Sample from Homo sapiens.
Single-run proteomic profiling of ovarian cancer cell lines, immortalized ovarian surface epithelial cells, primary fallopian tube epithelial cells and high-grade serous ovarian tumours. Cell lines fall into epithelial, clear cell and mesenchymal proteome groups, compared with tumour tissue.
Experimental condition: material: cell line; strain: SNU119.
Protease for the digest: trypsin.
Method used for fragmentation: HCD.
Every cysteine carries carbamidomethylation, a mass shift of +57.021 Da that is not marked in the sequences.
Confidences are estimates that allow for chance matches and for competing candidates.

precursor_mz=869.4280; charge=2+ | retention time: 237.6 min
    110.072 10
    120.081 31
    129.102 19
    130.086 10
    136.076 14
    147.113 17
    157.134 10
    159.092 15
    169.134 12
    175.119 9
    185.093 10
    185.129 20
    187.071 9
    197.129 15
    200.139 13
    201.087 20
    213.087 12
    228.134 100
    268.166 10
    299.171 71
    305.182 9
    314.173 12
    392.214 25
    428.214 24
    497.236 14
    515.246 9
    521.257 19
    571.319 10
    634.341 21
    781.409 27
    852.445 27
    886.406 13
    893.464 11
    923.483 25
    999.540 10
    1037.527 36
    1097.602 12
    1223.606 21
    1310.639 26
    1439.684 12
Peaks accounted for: y1 at 147.11 | y3 at 305.18 | y4 at 392.21 | y5 at 521.26 | y6 at 634.34 | y7 at 781.41 | y8 at 852.45 | y9 at 923.48 | y10 at 1037.53 | y11 at 1223.61 | y12 at 1310.64 | y13 at 1439.68 | b2 at 228.13 | b3 at 299.17 | b4 at 428.21 | b5 at 515.25 | b8 at 886.41 | y1-H2O at 129.10 | y1-NH3 at 130.09 | b5-H2O at 497.24 | a2 at 200.14 | internal LA-CO at 157.13 | internal LA at 185.13 | internal AE at 201.09 | internal LAE at 314.17 | F immonium at 120.08 | W immonium at 159.09
Matches:
#1 [Carbamyl]-ALAESWNAAFLESSAK - firm, 99%
Mods: carbamylation on the N-terminus | Molecular formula: C77H116N20O26 | Calculated mass: 1736.8370 Da | Mass error: +2.6 ppm | Share of listed intensity explained: 82% | Cleavages seen: 13 of 15 | Protein match: GTP-binding protein Rheb (RHEB, Q15382) | Protein's organism: Homo sapiens | Measured neutral mass: 1736.841 Da | Order not shown by the fragments: A1-L2, S14-A15